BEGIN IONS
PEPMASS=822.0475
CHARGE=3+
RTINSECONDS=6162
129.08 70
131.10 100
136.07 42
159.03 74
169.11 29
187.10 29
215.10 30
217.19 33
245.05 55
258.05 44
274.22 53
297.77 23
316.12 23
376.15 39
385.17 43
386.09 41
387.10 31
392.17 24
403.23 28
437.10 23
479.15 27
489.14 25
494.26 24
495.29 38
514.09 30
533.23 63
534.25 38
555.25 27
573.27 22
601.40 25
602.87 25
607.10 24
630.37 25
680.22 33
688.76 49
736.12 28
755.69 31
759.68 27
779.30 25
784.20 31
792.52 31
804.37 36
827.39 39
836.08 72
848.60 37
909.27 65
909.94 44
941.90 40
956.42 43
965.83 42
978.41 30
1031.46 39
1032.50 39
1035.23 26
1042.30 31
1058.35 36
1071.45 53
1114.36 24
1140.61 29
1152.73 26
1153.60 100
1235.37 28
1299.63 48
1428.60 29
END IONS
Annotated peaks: 533.23 y4+; 680.22 y5+; 827.39 y6+; 956.42 y7+; 1071.45 y8+; 1299.63 y10+; 792.52 y13++; 836.08 y14++; 909.27 y15++; 965.83 y16++; 1153.60 y19++; 159.03 b2+; 274.22 b3+; 403.23 b4+; 129.08 y1-H2O+; 385.17 b4-H2O+; 131.10 a2+; 1031.46 y17++ or b18++
Leading candidate: SADEMLFSGVKEVDEFFEQEK
Reliability: very strong, 99%
Formula: C109H162N24O39S
Monoisotopic mass: 2463.1152 Da
Precursor error: +2.2 ppm
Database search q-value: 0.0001
Precursor neutral mass: 2463.121 Da
Order not shown by the fragments: S1-A2, G9-K11, E12-V13, E18-K21

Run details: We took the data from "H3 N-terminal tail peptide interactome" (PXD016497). The sample was taken from Xenopus laevis. Sample conditions: material: egg extract; extract: biotinylated H3.3 N-terminal tail peptide pull-down, streptavidin beads. Digestion enzyme: trypsin. Instrument used: Orbitrap Fusion. Fragmentation used: HCD. The fragment scans are low resolution (about ±0.5 m/z).